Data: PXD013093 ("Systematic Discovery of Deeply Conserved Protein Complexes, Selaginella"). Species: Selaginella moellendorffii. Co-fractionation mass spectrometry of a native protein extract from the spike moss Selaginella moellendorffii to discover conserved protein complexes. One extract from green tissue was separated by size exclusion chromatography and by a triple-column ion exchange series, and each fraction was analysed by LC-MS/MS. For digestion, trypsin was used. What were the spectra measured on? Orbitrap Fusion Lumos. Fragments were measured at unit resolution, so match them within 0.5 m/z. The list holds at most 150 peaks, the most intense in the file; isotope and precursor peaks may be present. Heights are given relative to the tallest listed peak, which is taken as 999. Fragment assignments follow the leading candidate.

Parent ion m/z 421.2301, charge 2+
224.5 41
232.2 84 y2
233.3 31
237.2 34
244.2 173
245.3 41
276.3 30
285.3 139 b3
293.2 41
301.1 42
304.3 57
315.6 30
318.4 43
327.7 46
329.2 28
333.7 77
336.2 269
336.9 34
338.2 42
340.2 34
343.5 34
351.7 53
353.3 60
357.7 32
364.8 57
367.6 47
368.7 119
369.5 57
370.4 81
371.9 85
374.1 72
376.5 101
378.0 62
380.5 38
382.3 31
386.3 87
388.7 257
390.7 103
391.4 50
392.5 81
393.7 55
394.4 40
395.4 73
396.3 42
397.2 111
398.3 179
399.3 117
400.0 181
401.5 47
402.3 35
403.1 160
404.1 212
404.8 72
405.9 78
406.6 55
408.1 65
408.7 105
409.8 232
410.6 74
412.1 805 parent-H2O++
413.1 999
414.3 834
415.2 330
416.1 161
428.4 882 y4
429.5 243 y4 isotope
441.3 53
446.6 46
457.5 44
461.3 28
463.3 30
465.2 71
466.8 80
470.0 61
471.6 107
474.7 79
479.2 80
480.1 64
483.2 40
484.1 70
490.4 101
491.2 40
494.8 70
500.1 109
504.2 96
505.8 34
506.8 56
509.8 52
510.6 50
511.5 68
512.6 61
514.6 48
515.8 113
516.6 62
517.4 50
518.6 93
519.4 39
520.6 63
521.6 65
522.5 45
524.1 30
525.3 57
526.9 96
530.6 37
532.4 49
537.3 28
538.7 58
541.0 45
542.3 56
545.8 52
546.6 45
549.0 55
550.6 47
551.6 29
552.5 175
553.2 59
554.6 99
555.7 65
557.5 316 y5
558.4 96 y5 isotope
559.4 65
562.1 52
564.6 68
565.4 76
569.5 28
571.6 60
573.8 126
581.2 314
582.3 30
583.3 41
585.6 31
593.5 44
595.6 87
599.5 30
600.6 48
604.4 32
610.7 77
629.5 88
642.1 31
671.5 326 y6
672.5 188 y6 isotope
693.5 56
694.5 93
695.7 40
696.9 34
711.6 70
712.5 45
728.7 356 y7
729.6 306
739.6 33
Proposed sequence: IGNEPVGR
Confidence: confident, 99%
Elemental formula: C35H60N12O12
Precursor mass error: +0.3 ppm
Explained intensity: 22%
Backbone bonds with an ion: 5 of 7
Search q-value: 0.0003
Observed mass: 840.446 Da
Order taken from the database: P5-V6, G7-R8